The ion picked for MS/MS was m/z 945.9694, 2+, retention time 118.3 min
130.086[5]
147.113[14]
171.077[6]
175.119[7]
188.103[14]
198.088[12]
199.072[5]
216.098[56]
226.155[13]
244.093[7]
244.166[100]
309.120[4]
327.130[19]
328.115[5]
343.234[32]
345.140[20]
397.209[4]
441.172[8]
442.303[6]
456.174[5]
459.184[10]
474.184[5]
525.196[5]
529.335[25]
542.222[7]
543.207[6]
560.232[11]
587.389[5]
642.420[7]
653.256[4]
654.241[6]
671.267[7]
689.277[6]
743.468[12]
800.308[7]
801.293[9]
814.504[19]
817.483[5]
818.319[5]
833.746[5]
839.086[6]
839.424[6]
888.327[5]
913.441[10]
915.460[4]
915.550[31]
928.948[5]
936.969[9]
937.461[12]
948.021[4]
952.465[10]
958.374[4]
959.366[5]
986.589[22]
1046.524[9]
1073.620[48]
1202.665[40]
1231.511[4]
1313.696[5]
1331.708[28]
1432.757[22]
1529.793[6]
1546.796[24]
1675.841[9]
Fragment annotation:
147.113  y1+ +K
244.166  y2+ +P
343.234  y3+ +V
442.303  y4+ +V
529.335  y5+ +S
642.420  y6+ +L
743.468  y7+ +T
814.504  y8+ +A
915.550  y9+ +T
986.589  y10+ +A
1073.620  y11+ +S
1202.665  y12+ +E
1331.708  y13+ +E
1432.757  y14+ +T
1546.796  y15+ +N
1675.841  y16+ +E
216.098  b2+ +NT
345.140  b3+ +E
459.184  b4+ +N
560.232  b5+ +T
689.277  b6+ +E
818.319  b7+ +E
130.086  y1-NH3+
226.155  y2-H2O+
1313.696  y13-H2O+
198.088  b2-H2O+
199.072  b2-NH3+
327.130  b3-H2O+
328.115  b3-NH3+
441.172  b4-H2O+
542.222  b5-H2O+
543.207  b5-NH3+
671.267  b6-H2O+
800.308  b7-H2O+
801.293  b7-NH3+
888.327  b8-NH3+
958.374  b9-H2O+
959.366  b9-NH3+
1231.511  b12-H2O+
188.103  a2+
936.969  parent-H2O++
937.461  parent-NH3++
244.093  EN internal
474.184  ENTE internal
Putative IDs: {"NTENTEESATATLSVVPK": "99%"}
Calculated mass: 1889.9218 Da; Mass error: +1.3 ppm; Intensity explained: 86%; From protein: Serine/threonine-protein kinase Wnk (Wnk, M9PGC5); Residues: 1981-1998; Protein's organism: Drosophila melanogaster

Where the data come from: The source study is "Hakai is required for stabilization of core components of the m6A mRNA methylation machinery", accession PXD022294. The biological material was derived from Drosophila melanogaster. Sample conditions: strain: S2R+; material: cells; genotype: control knockdown (lacZ dsRNA). The digest was prepared with trypsin. The mass spectrometer used was Q Exactive Plus, with HCD as the fragmentation method.